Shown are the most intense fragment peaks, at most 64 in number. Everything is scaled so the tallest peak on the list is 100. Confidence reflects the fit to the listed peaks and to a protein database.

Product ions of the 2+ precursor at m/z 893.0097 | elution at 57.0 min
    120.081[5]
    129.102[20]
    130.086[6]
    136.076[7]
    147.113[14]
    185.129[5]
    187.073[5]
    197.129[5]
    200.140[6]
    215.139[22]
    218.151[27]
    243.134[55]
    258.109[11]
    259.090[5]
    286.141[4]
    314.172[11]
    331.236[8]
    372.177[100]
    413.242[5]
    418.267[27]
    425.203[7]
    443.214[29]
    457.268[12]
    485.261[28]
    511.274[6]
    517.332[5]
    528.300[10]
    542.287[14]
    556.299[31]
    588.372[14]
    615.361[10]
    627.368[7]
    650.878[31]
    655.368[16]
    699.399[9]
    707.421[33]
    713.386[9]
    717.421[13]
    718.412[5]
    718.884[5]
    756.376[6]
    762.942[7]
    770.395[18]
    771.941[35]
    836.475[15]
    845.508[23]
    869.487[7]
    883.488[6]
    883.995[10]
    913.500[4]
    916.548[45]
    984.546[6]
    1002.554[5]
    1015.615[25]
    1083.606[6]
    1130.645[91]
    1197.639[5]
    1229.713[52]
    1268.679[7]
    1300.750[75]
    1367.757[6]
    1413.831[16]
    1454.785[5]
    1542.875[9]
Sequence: LEEIAVDVAKEAVSLAK
Certainty: secure, 99%
Lower-ranked matches: none close
Calculated mass: 1783.9931 Da
Bonds covered: 15 of 16
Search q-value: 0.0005
From protein: Archaeal histone B (HMmB, Q6LXK3)
Position in protein: 33-49
Species: Methanococcus maripaludis
Measured neutral mass: 1784.005 Da
Peptide ends: one end was not made by the enzyme
Fragment assignments: 372.18: b3, 1130.65: y11, 1300.75: y13, 243.13: b2, 1229.71: y12, 916.55: y9, 771.94: y15^2+, 707.42: y14^2+, 650.88: y13^2+, 556.30: b5, 443.21: internal-EEIA, 485.26: b4, 418.27: y4, 218.15: y2, 1015.62: y10, 845.51: y8, 215.14: a2, 129.10: y1-H2O, 770.40: b7, 655.37: b6, 1413.83: y14, 588.37: y6, 147.11: y1, 717.42: y7, 457.27: a4, 314.17: internal-EIA, 884.00: parent-H2O^2+, 615.36: y12^2+, 528.30: a5, 1542.88: y15, 699.40: y7-H2O, 331.24: y3, 1268.68: b12, 627.37: a6, 762.94: y15-H2O^2+, 130.09: y1-NH3, 200.14: y2-H2O, 413.24: internal-EIAV, 1454.79: b14, 185.13: internal-IA, 1197.64: b11, 718.88: b14-H2O^2+, 517.33: y5, 286.14: internal-AVD

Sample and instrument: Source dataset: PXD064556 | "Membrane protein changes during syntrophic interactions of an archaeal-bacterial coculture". The study's record names Nitratidesulfovibrio vulgaris str. Hildenborough and Methanococcus maripaludis S2. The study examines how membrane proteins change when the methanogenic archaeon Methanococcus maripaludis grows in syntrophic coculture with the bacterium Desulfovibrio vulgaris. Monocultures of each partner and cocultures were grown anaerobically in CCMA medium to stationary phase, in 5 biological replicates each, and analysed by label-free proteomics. Proteolysis was carried out with trypsin. Instrument: Orbitrap Exploris 480, HCD.